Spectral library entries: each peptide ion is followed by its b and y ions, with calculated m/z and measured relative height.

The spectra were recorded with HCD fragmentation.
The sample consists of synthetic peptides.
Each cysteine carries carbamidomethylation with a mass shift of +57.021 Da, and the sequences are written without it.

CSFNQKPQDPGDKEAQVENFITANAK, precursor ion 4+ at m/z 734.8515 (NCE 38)
- 147.113|28 [y1]
- 218.150|27 [y2]
- 248.070|49 [b2]
- 332.193|39 [y3]
- 395.138|18 [b3]
- 403.230|41 [y4]
- 504.278|100 [y5]
- 553.240|5 [b9^2]
- 617.362|47 [y6]
- 637.240|13 [b5]
- 687.791|5 [b12^2]
- 764.430|21 [y7]
- 862.388|10 [b7]
- 878.473|22 [y8]
- 916.463|10 [y17^2]
- 1007.516|22 [y9]
- 1086.532|6 [y20^2]
- 1105.473|13 [b9]
- 1234.643|4 [y11]
- 1305.680|4 [y12]
- 1374.574|4 [b12]

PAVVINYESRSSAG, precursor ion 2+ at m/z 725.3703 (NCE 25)
- 147.076|4 [y2]
- 169.097|60 [b2]
- 234.108|3 [y3]
- 268.166|100 [b3]
- 321.140|4 [y4]
- 367.234|87 [b4]
- 477.242|7 [y5]
- 480.318|35 [b5]
- 542.257|2 [y10^2]
- 564.274|18 [y6]
- 565.304|12 [b10^2]
- 591.791|1 [y11^2]
- 594.361|10 [b6]
- 608.820|14 [b11^2]
- 641.325|3 [y12^2]
- 652.336|25 [b12^2]
- 676.844|1 [y13^2]
- 687.854|17 [b13^2]
- 693.316|30 [y7]
- 757.424|8 [b7]
- 856.380|31 [y8]
- 886.467|4 [b8]
- 970.422|85 [y9]
- 973.499|2 [b9]
- 1083.506|80 [y10]
- 1129.600|3 [b10]
- 1182.575|48 [y11]
- 1216.632|2 [b11]
- 1281.643|20 [y12]
- 1303.664|1 [b12]
- 1352.680|7 [y13]

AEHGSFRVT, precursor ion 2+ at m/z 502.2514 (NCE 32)
- 110.071|40 [immonium H]
- 120.066|3 [y1]
- 201.087|5 [b2]
- 338.146|13 [b3]
- 375.235|3 [y3]
- 395.167|2 [b4]
- 402.212|100 [y7^2]
- 442.722|3 [b8^2]
- 466.733|5 [y8^2]
- 482.199|2 [b5]
- 522.303|5 [y4]
- 609.336|18 [y5]
- 666.357|86 [y6]
- 803.416|21 [y7]
- 932.458|1 [y8]

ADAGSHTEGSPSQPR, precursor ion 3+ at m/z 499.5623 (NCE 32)
- 175.119|3 [y1]
- 187.071|59 [b2]
- 258.108|4 [b3]
- 272.172|21 [y2]
- 292.661|51 [y5^2]
- 320.638|1 [b7^2]
- 336.177|1 [y6^2]
- 385.159|1 [b8^2]
- 400.230|10 [y3]
- 457.186|1 [b10^2]
- 487.262|37 [y4]
- 548.263|29 [y10^2]
- 584.315|84 [y5]
- 591.779|10 [y11^2]
- 620.289|29 [y12^2]
- 640.269|7 [b7]
- 655.808|100 [y13^2]
- 671.347|11 [y6]
- 713.321|56 [y14^2]
- 728.369|41 [y7]
- 769.311|2 [b8]
- 826.333|6 [b9]
- 857.411|31 [y8]
- 913.365|7 [b10]
- 958.459|43 [y9]
- 1095.518|3 [y10]

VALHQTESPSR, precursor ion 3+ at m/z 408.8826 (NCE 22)
- 171.113|16 [b2]
- 175.119|2 [y1]
- 180.106|7 [y3^2]
- 223.622|6 [y4^2]
- 262.151|2 [y2]
- 275.161|1 [b5^2]
- 288.143|1 [y5^2]
- 325.685|3 [b6^2]
- 359.204|26 [y3]
- 390.206|8 [b7^2]
- 402.696|1 [y7^2]
- 421.256|2 [b4]
- 433.722|5 [b8^2]
- 446.236|31 [y4]
- 471.225|20 [y8^2]
- 527.767|62 [y9^2]
- 549.314|1 [b5]
- 563.286|100 [y10^2]
- 575.278|8 [y5]
- 650.362|4 [b6]
- 676.326|6 [y6]
- 779.405|4 [b7]
- 804.385|9 [y7]
- 866.437|2 [b8]
- 941.444|1 [y8]

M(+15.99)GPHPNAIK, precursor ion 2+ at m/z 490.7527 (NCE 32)
- 147.113|94 [y1]
- 205.064|14 [b2]
- 260.197|14 [y2]
- 302.117|8 [b3]
- 325.639|8 [b6^2]
- 331.234|8 [y3]
- 340.198|6 [y6^2]
- 361.158|24 [b7^2]
- 388.724|36 [y7^2]
- 417.235|22 [y8^2]
- 439.176|35 [b4]
- 542.330|89 [y5]
- 650.271|14 [b6]
- 679.389|13 [y6]
- 721.309|100 [b7]
- 776.441|23 [y7]
- 833.463|13 [y8]
- 834.393|52 [b8]

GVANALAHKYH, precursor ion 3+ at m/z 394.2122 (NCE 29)
- 156.077|100 [y1]
- 157.097|82 [b2]
- 228.134|5 [b3]
- 292.651|14 [y4^2]
- 319.140|28 [y2]
- 328.169|21 [y5^2]
- 384.711|21 [y6^2]
- 420.230|33 [y7^2]
- 447.235|21 [y3]
- 477.251|28 [y8^2]
- 512.770|83 [y9^2]
- 513.280|43 [b10^2]
- 562.304|1 [y10^2]
- 584.294|21 [y4]
- 655.331|32 [y5]
- 768.415|13 [y6]
- 839.452|10 [y7]
- 953.495|1 [y8]